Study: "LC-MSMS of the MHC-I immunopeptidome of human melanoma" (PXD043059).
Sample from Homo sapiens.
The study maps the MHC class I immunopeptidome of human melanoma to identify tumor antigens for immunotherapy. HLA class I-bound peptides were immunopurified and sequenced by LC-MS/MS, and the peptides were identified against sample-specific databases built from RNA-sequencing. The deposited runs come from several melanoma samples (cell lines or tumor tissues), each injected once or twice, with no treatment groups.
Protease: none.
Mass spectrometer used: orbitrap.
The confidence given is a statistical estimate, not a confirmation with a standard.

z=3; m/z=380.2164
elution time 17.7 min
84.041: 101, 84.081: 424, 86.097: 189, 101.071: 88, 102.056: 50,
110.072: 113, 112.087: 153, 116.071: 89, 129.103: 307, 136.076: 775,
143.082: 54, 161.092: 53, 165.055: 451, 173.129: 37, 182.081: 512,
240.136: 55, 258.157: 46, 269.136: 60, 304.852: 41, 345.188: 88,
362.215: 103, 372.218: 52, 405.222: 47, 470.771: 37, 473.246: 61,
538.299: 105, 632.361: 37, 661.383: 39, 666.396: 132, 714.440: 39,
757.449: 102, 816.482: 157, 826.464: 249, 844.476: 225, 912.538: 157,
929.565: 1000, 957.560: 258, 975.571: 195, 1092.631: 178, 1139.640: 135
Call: RTSQKRSLY
Posterior probability: 0.99
Modifications: none | Theoretical neutral mass: 1137.6255 Da | Precursor error: +1.7 ppm | Matched intensity: 66% | Cleavages seen: 7 of 8 | Taxon: Homo sapiens
Fragment assignments:
- y(1), 182.081
- y(4), 538.299
- y(5), 666.396
- b(2), 258.157
- b(3), 345.188
- b(4), 473.246
- b(6), 757.449
- b(7), 844.476
- b(8), 957.560
- b(7)-H2O, 826.464
- b(8)-NH3^2, 470.771
- a(7), 816.482
- a(8), 929.565
- K-NH3 immonium, 84.081
- L/I immonium, 86.097
- Q immonium, 101.071
- R-NH3 immonium, 112.087
- Y immonium, 136.076